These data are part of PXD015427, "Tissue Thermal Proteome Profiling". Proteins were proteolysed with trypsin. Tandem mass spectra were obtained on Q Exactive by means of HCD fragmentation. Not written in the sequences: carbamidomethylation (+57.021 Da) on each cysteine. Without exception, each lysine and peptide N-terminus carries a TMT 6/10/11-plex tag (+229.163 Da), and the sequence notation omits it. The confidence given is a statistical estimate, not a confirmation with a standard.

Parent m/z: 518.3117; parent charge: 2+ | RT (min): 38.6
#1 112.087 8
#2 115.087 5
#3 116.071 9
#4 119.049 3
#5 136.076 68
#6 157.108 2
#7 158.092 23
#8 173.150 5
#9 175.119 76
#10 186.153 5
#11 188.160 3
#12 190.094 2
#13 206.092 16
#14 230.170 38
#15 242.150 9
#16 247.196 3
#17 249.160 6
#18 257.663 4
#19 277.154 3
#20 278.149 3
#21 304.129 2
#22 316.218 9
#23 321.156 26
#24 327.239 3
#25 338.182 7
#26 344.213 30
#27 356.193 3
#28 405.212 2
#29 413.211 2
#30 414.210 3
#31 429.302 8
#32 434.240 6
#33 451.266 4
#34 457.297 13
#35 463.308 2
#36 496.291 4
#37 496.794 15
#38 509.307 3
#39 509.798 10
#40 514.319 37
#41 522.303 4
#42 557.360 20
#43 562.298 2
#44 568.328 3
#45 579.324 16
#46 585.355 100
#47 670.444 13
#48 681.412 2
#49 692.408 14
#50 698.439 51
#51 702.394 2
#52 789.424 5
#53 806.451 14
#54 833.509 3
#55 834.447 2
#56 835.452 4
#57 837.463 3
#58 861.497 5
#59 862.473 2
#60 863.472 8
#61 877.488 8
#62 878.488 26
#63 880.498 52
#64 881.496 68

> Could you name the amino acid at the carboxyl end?
R = arginine.

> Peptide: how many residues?
Number of residues: 7.

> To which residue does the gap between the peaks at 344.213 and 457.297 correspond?
Here the gap is 113.084, a match for leucine or isoleucine (L/I) with its residue mass of 113.084.

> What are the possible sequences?
NLGALYR, probability 99%

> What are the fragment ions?
175.119 → y1
338.182 → y2
451.266 → y3
522.303 → y4
579.324 → y5
692.408 → y6
344.213 → b1
457.297 → b2
514.319 → b3
585.355 → b4
698.439 → b5
861.497 → b6
157.108 → y1-H2O
158.092 → y1-NH3
321.156 → y2-NH3
434.240 → y3-NH3
562.298 → y5-NH3
568.328 → b4-NH3
681.412 → b5-NH3
316.218 → a1
429.302 → a2
557.360 → a4
670.444 → a5
833.509 → a6
509.307 → p-H2O++
509.798 → p-NH3++
242.150 → internal LGA
249.160 → internal LY-CO
277.154 → internal LY
405.212 → internal GALY
112.087 → imm. R-NH3
136.076 → imm. Y
230.170 → whole tag

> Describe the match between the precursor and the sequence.
From the calculated m/z, 518.3111, an error of +1.2 ppm follows.

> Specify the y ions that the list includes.
y1, y2, y3, y4, y5 and y6.

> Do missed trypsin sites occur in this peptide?
None present.